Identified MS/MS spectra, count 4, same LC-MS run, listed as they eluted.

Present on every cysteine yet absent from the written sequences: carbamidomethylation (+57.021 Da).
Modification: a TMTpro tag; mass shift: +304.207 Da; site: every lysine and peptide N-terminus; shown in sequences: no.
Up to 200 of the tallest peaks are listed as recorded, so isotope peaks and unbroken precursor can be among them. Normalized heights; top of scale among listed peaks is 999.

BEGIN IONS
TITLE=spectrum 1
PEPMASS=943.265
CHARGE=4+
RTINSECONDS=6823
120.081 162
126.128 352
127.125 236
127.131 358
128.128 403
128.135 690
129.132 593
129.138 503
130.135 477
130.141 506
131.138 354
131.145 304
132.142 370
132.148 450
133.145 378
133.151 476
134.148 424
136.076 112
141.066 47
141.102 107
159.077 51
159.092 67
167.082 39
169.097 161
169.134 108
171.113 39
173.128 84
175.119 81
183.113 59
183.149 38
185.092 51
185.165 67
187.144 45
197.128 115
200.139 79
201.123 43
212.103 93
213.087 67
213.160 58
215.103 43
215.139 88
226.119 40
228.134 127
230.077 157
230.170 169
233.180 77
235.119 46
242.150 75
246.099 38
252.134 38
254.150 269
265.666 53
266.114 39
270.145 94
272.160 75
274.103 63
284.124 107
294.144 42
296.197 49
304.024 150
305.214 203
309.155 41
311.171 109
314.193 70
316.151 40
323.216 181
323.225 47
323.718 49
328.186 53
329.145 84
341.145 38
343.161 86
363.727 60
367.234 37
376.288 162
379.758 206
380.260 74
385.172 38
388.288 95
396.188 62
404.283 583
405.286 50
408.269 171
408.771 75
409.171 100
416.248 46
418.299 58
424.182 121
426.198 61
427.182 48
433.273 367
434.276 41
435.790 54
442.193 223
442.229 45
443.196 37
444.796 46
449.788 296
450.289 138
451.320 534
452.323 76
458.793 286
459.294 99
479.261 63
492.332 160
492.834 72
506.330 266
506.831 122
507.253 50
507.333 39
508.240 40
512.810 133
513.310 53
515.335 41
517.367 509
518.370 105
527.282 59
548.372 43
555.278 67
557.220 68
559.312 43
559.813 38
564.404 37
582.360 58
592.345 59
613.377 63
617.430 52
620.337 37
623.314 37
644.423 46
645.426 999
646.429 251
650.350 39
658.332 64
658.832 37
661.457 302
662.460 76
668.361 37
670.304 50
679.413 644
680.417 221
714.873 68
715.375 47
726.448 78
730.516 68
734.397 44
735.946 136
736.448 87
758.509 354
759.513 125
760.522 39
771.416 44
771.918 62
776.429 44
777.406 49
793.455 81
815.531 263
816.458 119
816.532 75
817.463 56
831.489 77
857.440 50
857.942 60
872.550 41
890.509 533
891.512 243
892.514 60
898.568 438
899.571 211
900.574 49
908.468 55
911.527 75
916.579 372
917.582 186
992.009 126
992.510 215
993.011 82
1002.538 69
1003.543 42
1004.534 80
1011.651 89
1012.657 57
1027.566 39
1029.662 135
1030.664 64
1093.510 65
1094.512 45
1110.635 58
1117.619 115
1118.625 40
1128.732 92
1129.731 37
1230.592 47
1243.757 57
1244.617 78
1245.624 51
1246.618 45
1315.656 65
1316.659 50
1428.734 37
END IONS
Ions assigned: [(451.320, "y1"), (582.360, "y2"), (679.413, "y3"), (793.455, "y4"), (890.509, "y5"), (1027.566, "y6"), (1244.617, "y8"), (1315.656, "y9"), (658.332, "y9++"), (1428.734, "y10"), (714.873, "y10++"), (771.416, "y11++"), (857.440, "y13++"), (992.009, "y16++"), (404.283, "b1"), (517.367, "b2"), (645.426, "b3"), (758.509, "b4"), (815.531, "b5"), (916.579, "b6"), (1029.662, "b7"), (1128.732, "b8"), (1243.757, "b9"), (776.429, "y4-NH3"), (898.568, "b6-H2O"), (1011.651, "b7-H2O"), (376.288, "a1"), (617.430, "a3"), (730.516, "a4"), (141.066, "GT-H2O internal"), (141.102, "PA-CO internal"), (159.077, "GT internal"), (169.097, "PA internal"), (171.113, "LG internal"), (173.128, "TV-CO internal"), (183.113, "TV-H2O internal"), (185.092, "DP-CO internal"), (185.165, "LV-CO internal"), (187.144, "TL-CO internal"), (197.128, "TL-H2O internal"), (200.139, "NL-CO internal"), (201.123, "TV internal"), (212.103, "PN internal"), (213.087, "DP internal"), (213.160, "LV internal"), (215.103, "VD internal"), (215.139, "TL internal"), (228.134, "NL internal"), (230.077, "DN internal"), (235.119, "HP internal"), (242.150, "IQ internal"), (252.134, "PAT-H2O internal"), (254.150, "LGT-H2O internal"), (270.145, "PAT internal"), (272.160, "LGT internal"), (274.103, "TGD internal"), (284.124, "DPA internal"), (309.155, "PNP internal"), (316.151, "TVD internal"), (328.186, "LVD internal"), (329.145, "VDN internal"), (343.161, "DNL internal"), (385.172, "DPAT internal"), (442.193, "PATGD internal"), (442.229, "LVDN internal"), (555.278, "PATGDI internal"), (305.214, "intact tag"), (126.128, "reporter ion"), (127.125, "reporter ion"), (127.131, "reporter ion"), (128.128, "reporter ion"), (128.135, "reporter ion"), (129.132, "reporter ion"), (129.138, "reporter ion"), (130.135, "reporter ion"), (130.141, "reporter ion"), (131.138, "reporter ion"), (131.145, "reporter ion"), (132.142, "reporter ion"), (132.148, "reporter ion"), (133.145, "reporter ion"), (133.151, "reporter ion"), (134.148, "reporter ion"), (405.286, "b1 13C"), (443.196, "PATGD internal 13C"), (452.323, "y1 13C"), (518.370, "b2 13C"), (646.429, "b3 13C"), (658.832, "y9++ 13C"), (680.417, "y3 13C"), (715.375, "y10++ 13C"), (759.513, "b4 13C"), (760.522, "b4 13C2"), (771.918, "y11++ 13C"), (816.532, "b5 13C"), (857.942, "y13++ 13C"), (891.512, "y5 13C"), (892.514, "y5 13C2"), (899.571, "b6-H2O 13C"), (900.574, "b6-H2O 13C2"), (917.582, "b6 13C"), (992.510, "y16++ 13C"), (993.011, "y16++ 13C2"), (1012.657, "b7-H2O 13C"), (1030.664, "b7 13C"), (1129.731, "b8 13C"), (1245.624, "y8 13C"), (1246.618, "y8 13C2"), (1316.659, "y9 13C")]
Putative peptide: VIQLGTLVDNLTVDPATGDILAGCHPNPMK at M+2, confident, 99%
Protein: Serum paraoxonase/lactonase 3 (Pon3, Q68FP2); Location: 260-289

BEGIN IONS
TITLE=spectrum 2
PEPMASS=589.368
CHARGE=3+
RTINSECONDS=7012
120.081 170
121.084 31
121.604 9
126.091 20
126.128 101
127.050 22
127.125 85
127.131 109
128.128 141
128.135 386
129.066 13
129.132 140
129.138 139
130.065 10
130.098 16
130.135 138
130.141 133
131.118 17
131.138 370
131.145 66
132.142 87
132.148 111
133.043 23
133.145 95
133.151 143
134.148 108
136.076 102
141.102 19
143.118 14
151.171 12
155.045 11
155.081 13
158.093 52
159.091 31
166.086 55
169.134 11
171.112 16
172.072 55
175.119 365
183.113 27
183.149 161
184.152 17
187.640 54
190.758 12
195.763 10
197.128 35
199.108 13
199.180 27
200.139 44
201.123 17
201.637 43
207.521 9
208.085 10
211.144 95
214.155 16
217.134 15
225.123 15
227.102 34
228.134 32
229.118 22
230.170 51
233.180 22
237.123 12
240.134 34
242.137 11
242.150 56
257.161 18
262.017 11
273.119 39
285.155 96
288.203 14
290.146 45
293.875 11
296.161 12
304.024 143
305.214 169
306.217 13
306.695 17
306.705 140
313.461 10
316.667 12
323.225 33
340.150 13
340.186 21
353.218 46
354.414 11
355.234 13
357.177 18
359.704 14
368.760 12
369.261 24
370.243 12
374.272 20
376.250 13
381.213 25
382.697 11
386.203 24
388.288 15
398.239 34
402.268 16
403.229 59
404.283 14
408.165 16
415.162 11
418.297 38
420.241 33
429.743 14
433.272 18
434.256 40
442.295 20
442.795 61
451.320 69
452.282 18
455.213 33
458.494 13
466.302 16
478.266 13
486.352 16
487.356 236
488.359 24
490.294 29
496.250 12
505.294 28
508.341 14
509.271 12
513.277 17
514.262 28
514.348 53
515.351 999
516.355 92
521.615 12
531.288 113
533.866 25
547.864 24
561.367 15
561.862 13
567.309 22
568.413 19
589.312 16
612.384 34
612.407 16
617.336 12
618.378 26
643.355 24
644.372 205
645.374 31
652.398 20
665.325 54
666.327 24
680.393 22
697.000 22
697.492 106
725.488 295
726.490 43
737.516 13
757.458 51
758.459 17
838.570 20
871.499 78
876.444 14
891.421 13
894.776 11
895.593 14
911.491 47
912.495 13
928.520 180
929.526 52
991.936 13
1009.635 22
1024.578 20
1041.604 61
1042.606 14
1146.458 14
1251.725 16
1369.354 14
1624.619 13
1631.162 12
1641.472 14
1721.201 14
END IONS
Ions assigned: [(175.119, "y1"), (290.146, "y2"), (403.229, "y3"), (531.288, "y4"), (644.372, "y5"), (757.458, "y6"), (871.499, "y7"), (928.520, "y8"), (1041.604, "y9"), (402.268, "b1"), (515.351, "b2"), (612.407, "b3"), (725.488, "b4"), (838.570, "b5"), (895.593, "b6"), (1009.635, "b7"), (158.093, "y1-NH3"), (273.119, "y2-NH3"), (386.203, "y3-NH3"), (513.277, "y4-H2O"), (514.262, "y4-NH3"), (911.491, "y8-NH3"), (1024.578, "y9-NH3"), (374.272, "a1"), (487.356, "a2"), (697.492, "a4"), (143.118, "LG-CO internal"), (171.112, "LG internal"), (172.072, "GN internal"), (183.149, "LP-CO internal"), (200.139, "NL-CO internal"), (201.123, "LD-CO internal"), (211.144, "LP internal"), (214.155, "LQ-CO internal"), (228.134, "NL internal"), (229.118, "LD internal"), (242.150, "LQ internal"), (285.155, "LGN internal"), (355.234, "LLQ internal"), (357.177, "QLD internal"), (398.239, "LLGN internal"), (305.214, "intact tag"), (126.128, "reporter ion"), (127.125, "reporter ion"), (127.131, "reporter ion"), (128.128, "reporter ion"), (128.135, "reporter ion"), (129.132, "reporter ion"), (129.138, "reporter ion"), (130.135, "reporter ion"), (130.141, "reporter ion"), (131.138, "reporter ion"), (131.145, "reporter ion"), (132.142, "reporter ion"), (132.148, "reporter ion"), (133.145, "reporter ion"), (133.151, "reporter ion"), (134.148, "reporter ion"), (184.152, "LP-CO internal 13C"), (306.217, "intact tag 13C"), (488.359, "a2 13C"), (516.355, "b2 13C"), (645.374, "y5 13C"), (726.490, "b4 13C"), (758.459, "y6 13C"), (912.495, "y8-NH3 13C"), (929.526, "y8 13C"), (1042.606, "y9 13C")]
Putative peptide: PLPLLGNLLQLDR, confident, 99%

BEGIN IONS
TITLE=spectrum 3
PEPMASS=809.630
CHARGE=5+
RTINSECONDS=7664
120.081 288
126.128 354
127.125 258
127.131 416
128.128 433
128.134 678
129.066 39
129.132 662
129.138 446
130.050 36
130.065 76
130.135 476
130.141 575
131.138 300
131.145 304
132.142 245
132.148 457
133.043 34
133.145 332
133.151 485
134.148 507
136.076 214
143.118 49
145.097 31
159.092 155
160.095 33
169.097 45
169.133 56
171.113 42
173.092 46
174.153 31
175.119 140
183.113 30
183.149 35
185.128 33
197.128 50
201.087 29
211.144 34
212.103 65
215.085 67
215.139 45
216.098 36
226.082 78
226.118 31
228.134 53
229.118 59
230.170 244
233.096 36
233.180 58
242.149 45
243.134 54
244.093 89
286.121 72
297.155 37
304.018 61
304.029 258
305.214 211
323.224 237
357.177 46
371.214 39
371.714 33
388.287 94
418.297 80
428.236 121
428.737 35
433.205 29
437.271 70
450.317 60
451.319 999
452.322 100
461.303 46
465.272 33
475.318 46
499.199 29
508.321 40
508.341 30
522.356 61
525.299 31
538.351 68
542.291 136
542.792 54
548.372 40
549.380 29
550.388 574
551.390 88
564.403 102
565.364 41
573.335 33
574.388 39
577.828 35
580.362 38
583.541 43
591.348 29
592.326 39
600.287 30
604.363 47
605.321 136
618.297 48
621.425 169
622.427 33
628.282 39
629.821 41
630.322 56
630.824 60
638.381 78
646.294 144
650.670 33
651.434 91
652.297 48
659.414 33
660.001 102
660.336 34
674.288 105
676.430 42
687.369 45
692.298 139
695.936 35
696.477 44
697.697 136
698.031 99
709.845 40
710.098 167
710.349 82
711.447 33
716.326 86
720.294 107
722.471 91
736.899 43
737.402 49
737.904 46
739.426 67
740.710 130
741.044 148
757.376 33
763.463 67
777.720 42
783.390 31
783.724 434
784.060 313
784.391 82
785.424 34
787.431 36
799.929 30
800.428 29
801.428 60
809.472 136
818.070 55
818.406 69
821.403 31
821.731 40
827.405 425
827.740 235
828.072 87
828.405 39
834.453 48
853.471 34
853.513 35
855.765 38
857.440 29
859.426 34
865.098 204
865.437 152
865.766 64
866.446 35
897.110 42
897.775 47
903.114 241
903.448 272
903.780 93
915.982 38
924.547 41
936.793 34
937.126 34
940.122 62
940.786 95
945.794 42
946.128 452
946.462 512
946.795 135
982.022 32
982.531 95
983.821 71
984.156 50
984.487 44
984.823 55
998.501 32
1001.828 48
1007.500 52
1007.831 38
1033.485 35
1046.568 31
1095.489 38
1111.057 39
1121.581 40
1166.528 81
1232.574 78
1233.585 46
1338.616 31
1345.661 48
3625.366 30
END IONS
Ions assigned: [(451.319, "y1"), (550.388, "y2"), (621.425, "y3"), (722.471, "y4"), (853.513, "y5"), (924.547, "y6"), (605.321, "b3"), (1095.489, "b7"), (1166.528, "b8"), (652.297, "b9++"), (716.326, "b10++"), (660.001, "b12+++"), (697.697, "b13+++"), (740.710, "b14+++"), (783.724, "b15+++"), (827.405, "b16+++"), (865.098, "b17+++"), (903.114, "b18+++"), (946.128, "b19+++"), (983.821, "b20+++"), (1007.500, "b21+++"), (1345.661, "b18-NH3++"), (143.118, "AV-CO internal"), (145.097, "TA-CO internal"), (171.113, "AV internal"), (173.092, "TA internal"), (185.128, "LA internal"), (201.087, "EA internal"), (215.085, "MT-H2O internal"), (215.139, "LE-CO internal"), (216.098, "QD-CO internal"), (228.134, "IN internal"), (233.096, "MT internal"), (242.149, "AVA internal"), (243.134, "LE internal"), (244.093, "QD internal"), (357.177, "INE internal"), (305.214, "intact tag"), (126.128, "reporter ion"), (127.125, "reporter ion"), (127.131, "reporter ion"), (128.128, "reporter ion"), (128.134, "reporter ion"), (129.132, "reporter ion"), (129.138, "reporter ion"), (130.135, "reporter ion"), (130.141, "reporter ion"), (131.138, "reporter ion"), (131.145, "reporter ion"), (132.142, "reporter ion"), (132.148, "reporter ion"), (133.145, "reporter ion"), (133.151, "reporter ion"), (134.148, "reporter ion"), (452.322, "y1 13C"), (551.390, "y2 13C"), (622.427, "y3 13C"), (660.336, "b12+++ 13C"), (698.031, "b13+++ 13C"), (741.044, "b14+++ 13C"), (784.060, "b15+++ 13C"), (784.391, "b15+++ 13C2"), (827.740, "b16+++ 13C"), (828.072, "b16+++ 13C2"), (828.405, "b16+++ 13C3"), (865.437, "b17+++ 13C"), (865.766, "b17+++ 13C2"), (903.448, "b18+++ 13C"), (903.780, "b18+++ 13C2"), (946.462, "b19+++ 13C"), (946.795, "b19+++ 13C2"), (984.156, "b20+++ 13C"), (984.487, "b20+++ 13C2"), (984.823, "b20+++ 13C3"), (1007.831, "b21+++ 13C")]
Putative peptide: GQDMETEAHQNKLEEMINELAVAMTAVK at M+1, probable, 90%
Protein: Transmembrane emp24 domain-containing protein 2 (Tmed2, Q63524); Location: 118-145

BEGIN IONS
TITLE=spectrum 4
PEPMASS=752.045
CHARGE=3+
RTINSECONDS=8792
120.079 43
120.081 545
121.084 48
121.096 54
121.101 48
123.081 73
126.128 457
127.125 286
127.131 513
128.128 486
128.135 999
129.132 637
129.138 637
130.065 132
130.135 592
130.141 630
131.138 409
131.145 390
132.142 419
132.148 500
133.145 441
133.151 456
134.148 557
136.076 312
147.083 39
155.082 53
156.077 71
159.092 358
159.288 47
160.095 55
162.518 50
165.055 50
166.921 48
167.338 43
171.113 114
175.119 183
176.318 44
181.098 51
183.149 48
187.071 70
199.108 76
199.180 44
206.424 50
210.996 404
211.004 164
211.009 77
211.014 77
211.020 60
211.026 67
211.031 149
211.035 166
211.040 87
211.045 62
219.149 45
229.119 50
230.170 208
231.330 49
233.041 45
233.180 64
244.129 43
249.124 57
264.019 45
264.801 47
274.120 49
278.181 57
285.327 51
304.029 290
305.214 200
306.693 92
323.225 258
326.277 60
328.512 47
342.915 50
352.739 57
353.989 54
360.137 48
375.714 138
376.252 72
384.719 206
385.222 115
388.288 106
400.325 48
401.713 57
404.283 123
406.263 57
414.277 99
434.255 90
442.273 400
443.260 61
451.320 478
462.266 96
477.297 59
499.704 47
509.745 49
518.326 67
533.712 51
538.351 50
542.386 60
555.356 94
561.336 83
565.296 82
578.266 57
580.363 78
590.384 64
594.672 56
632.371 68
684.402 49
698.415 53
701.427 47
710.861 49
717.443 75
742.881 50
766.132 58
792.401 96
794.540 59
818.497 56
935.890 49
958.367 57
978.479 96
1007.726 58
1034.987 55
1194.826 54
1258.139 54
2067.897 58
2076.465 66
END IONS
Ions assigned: [(175.119, "y1"), (462.266, "y4"), (561.336, "y5"), (632.371, "y6"), (792.401, "y7"), (978.479, "y8"), (442.273, "b1"), (555.356, "b2"), (278.181, "b2++"), (306.693, "b3++"), (443.260, "b6++"), (384.719, "b5-H2O++"), (434.255, "b6-H2O++"), (414.277, "a1"), (120.081, "imm F"), (159.092, "imm W"), (305.214, "intact tag"), (126.128, "reporter ion"), (127.125, "reporter ion"), (127.131, "reporter ion"), (128.128, "reporter ion"), (128.135, "reporter ion"), (129.132, "reporter ion"), (129.138, "reporter ion"), (130.135, "reporter ion"), (130.141, "reporter ion"), (131.138, "reporter ion"), (131.145, "reporter ion"), (132.142, "reporter ion"), (132.148, "reporter ion"), (133.145, "reporter ion"), (133.151, "reporter ion"), (134.148, "reporter ion"), (121.084, "imm F 13C"), (160.095, "imm W 13C"), (385.222, "b5-H2O++ 13C")]
Putative peptide: HIGSSVEFDWCAVSSIR, confident, 99%
Protein: Carbamoyl-phosphate synthase [ammonia], mitochondrial (Cps1, P07756); Location: 985-1001

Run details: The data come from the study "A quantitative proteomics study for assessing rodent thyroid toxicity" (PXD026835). Organism of origin: Rattus norvegicus. Experimental condition: strain: Wistar (RjHan:WI), male; material: liver; fraction: 2. The digesting enzyme was trypsin. Setup: Q Exactive HF, HCD.